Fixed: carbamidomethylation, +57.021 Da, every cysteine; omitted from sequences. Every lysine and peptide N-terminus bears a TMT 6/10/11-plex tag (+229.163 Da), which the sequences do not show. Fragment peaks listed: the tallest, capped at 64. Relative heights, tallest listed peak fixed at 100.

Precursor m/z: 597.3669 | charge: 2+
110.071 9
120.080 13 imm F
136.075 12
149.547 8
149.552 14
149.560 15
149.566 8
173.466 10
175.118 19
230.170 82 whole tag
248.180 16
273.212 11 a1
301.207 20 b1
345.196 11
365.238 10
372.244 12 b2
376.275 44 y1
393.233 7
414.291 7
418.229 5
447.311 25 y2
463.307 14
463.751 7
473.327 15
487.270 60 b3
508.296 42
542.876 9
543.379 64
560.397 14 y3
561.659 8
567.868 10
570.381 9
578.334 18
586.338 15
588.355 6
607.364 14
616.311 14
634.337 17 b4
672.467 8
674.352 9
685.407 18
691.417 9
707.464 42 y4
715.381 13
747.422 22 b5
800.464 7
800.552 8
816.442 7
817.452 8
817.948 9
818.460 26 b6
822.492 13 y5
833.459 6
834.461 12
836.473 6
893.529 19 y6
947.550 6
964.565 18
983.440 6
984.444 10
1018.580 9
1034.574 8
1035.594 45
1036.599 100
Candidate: AADFLAK
Estimated confidence: very high
Competing matches: none in contention
Modifications: only the fixed ones
Molecular formula: C50[13C]8H94N10[15N]2O14
Theoretical neutral mass: 1192.7222 Da
Bonds covered: 6 of 6
Neutral mass: 1192.719 Da

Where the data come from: The sample was obtained from Thermochaetoides thermophila. Sample details: strain: CGMCC 3.17990; material: mycelium; medium: CCM medium; time: 3 days growth; temperature: 30, 50 and 55 °C mixed in one TMT set; fraction: 10. Protease used: trypsin. The mass spectrometer used was Q Exactive Plus, with HCD as the fragmentation method.